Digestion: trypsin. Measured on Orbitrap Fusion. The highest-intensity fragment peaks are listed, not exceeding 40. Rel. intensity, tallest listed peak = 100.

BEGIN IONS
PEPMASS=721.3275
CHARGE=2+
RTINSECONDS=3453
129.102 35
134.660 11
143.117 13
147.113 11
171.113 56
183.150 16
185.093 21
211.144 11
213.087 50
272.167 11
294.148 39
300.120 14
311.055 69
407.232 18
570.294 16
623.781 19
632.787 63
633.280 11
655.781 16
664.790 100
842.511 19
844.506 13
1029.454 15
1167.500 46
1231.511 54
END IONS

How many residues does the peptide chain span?
Peptide length = 12 residues.

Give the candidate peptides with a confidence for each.
* LPDSSENEYLM[Oxidation]K: near certain, 99%

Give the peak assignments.
129.102	y1-H2O
147.113	y1
183.150	a2
211.144	b2
294.148	y2
300.120	internal PDS
407.232	y3
570.294	y4
632.787	y11-CH4SO 2+
655.781	y11-H2O 2+
664.790	y11 2+
1029.454	y8
1231.511	y10